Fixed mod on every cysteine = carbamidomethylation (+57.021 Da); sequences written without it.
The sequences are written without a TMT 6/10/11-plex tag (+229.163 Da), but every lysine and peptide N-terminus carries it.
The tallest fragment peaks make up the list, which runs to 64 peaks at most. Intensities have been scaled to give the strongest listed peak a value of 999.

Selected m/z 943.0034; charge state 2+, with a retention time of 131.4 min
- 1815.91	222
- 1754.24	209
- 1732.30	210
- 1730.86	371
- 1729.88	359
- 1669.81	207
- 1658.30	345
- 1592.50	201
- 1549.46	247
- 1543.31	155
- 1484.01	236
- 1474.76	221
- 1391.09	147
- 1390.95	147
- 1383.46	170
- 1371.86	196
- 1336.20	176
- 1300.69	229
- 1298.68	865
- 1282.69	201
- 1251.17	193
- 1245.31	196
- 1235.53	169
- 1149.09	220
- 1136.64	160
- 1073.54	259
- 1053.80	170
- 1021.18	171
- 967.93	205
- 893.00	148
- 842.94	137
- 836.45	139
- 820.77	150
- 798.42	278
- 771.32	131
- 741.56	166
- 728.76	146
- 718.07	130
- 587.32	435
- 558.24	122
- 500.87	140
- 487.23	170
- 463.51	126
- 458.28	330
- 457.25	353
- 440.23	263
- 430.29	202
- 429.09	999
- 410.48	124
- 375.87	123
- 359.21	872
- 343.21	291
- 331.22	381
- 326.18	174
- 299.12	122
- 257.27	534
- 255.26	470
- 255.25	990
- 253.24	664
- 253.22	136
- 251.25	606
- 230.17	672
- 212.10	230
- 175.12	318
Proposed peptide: EVEPNFQLLENPAR [99%]
Modifications: only the fixed ones
Calculated mass: 1883.9944 Da
Explained intensity: 33%
Source protein: 26S proteasome non-ATPase regulatory subunit 1 (A0A3Q2E1T3)
Protein positions: 886-899
Organism: Cyprinodon variegatus
Observed mass: 1883.992 Da
Fragment ions: 175.12 = y1 | 230.17 = intact tag | 326.18 = y3-NH3 | 331.22 = a1 | 343.21 = y3 | 359.21 = b1 | 430.29 = a2 | 440.23 = y4-NH3 | 457.25 = y4 | 458.28 = b2 | 487.23 = int. PNFQ | 587.32 = b3 | 798.42 = b5 | 1073.54 = b7 | 1282.69 = b9-NH3 | 1298.68 = y11

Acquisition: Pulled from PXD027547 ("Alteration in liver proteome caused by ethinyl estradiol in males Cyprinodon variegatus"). Species sampled: Cyprinodon variegatus. Sample conditions: run type: fraction series; material: liver; sex: male; TMT mix: 5 ethinyl estradiol 100 ng/L pools and 5 solvent control (DMSO) pools; time: 7 days exposure. Digestion of the proteins employed trypsin. The measurements were made on LTQ Orbitrap Elite.